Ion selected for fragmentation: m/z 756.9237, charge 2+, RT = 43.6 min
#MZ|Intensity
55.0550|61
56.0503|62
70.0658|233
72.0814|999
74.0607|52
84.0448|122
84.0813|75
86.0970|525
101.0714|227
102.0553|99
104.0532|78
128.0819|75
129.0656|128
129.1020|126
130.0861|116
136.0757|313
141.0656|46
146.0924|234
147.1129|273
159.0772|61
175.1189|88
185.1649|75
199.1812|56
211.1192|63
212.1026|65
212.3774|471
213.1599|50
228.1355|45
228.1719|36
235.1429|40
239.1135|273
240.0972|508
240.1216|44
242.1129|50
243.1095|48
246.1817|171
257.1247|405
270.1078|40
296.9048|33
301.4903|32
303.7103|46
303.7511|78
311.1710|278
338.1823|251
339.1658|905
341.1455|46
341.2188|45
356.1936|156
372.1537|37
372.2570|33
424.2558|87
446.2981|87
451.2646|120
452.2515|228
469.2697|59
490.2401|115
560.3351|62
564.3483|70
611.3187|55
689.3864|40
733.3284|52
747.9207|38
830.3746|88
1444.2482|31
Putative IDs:
#1 QQVLLNQENSLVK [near certain]
Modifications: none | Molecular formula: C65H113N19O22 | Explained intensity: 65% | Bonds covered: 7 of 12 | Source protein: Dihydroorotase (pyrC, A0ABM9MYW4)
Assigned peaks: 147.1129 [y1], 246.1817 [y2], 446.2981 [y4], 560.3351 [y5], 689.3864 [y6], 257.1247 [b2], 356.1936 [b3], 129.1020 [y1-H2O], 130.0861 [y1-NH3], 228.1719 [y2-H2O], 239.1135 [b2-H2O], 240.0972 [b2-NH3], 338.1823 [b3-H2O], 339.1658 [b3-NH3], 451.2646 [b4-H2O], 452.2515 [b4-NH3], 564.3483 [b5-H2O], 101.0714 [a1], 747.9207 [precursor-H2O^2+], 185.1649 [internal VL-CO], 213.1599 [internal VL], 228.1355 [internal QV], 243.1095 [internal NQ], 341.2188 [internal QVL], 372.1537 [internal NQE], 72.0814 [imm. V], 84.0448 [imm. E-H2O], 84.0813 [imm. K-NH3], 86.0970 [imm. L/I], 102.0553 [imm. E]

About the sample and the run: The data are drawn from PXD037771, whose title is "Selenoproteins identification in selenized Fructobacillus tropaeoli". Origin (species): Fructobacillus tropaeoli. The sample: strain: CRL 2034; material: cell-free extract; medium: MRSf; time: 24 h growth; extract: size-exclusion chromatography selenium peak fraction, trypsin digest. Digestion protease: trypsin. Measured on Q Exactive HF (HCD).